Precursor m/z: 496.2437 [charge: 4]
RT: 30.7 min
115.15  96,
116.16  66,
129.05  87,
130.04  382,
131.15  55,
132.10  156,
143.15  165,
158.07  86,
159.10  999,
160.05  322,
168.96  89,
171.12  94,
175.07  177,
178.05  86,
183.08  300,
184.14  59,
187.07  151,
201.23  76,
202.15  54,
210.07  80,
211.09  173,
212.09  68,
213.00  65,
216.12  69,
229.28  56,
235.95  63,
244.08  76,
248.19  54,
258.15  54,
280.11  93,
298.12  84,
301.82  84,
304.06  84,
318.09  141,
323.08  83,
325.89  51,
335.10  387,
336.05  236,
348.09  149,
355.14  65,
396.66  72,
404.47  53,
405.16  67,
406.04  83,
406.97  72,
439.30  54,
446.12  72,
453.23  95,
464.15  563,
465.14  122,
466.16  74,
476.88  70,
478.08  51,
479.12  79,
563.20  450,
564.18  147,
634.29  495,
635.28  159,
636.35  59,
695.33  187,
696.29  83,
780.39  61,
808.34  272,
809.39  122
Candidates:
1. H[Carbamidomethyl]KQEDIPISGWAVEC[Carbamidomethyl]R: 0.35
2. [Carbamidomethyl]-HKQEDIPISGWAVEC[Carbamidomethyl]R: 0.25
3. HK[Carbamidomethyl]QEDIPISGWAVEC[Carbamidomethyl]R: 0.10
The site of the modification is ambiguous.
Neutral mass: 1980.946 Da
Fragment assignments under the best match:
115.15  96 <?>,
116.16  66 <?>,
129.05  87 <?>,
130.04  382 <?>,
131.15  55 <?>,
132.10  156 <?>,
143.15  165 <?>,
158.07  86 <y1-17>,
159.10  999 <immonium W>,
160.05  322 <?>,
168.96  89 <?>,
171.12  94 <?>,
175.07  177 <y1>,
178.05  86 <?>,
183.08  300 <?>,
184.14  59 <?>,
187.07  151 <?>,
201.23  76 <?>,
202.15  54 <?>,
210.07  80 <?>,
211.09  173 <?>,
212.09  68 <?>,
213.00  65 <?>,
216.12  69 <?>,
229.28  56 <?>,
235.95  63 <?>,
244.08  76 <?>,
248.19  54 <?>,
258.15  54 <?>,
280.11  93 <?>,
298.12  84 <?>,
301.82  84 <?>,
304.06  84 <?>,
318.09  141 <y2-17 or y5^2>,
323.08  83 <b2>,
325.89  51 <?>,
335.10  387 <y2>,
336.05  236 <?>,
348.09  149 <b5^2>,
355.14  65 <?>,
396.66  72 <?>,
404.47  53 <?>,
405.16  67 <?>,
406.04  83 <?>,
406.97  72 <?>,
439.30  54 <y7^2>,
446.12  72 <y3-18>,
453.23  95 <b7^2>,
464.15  563 <y3>,
465.14  122 <y3 13C>,
466.16  74 <?>,
476.88  70 <?>,
478.08  51 <?>,
479.12  79 <?>,
563.20  450 <y4>,
564.18  147 <y4 13C>,
634.29  495 <y5>,
635.28  159 <y5 13C>,
636.35  59 <?>,
695.33  187 <b5>,
696.29  83 <b5 13C>,
780.39  61 <a6>,
808.34  272 <b6>,
809.39  122 <b6 13C>

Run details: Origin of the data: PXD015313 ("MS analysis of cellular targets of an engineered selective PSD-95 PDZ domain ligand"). The biological material was derived from Rattus norvegicus. Sample details: strain: Sprague-Dawley; material: brain lysate pull-down; extract: streptavidin pull-down, in-gel tryptic digest. The protease here was trypsin. Fragmentation by HCD; spectra measured on Orbitrap Fusion Lumos. Fragments were measured at unit resolution, so match them within 0.5 m/z.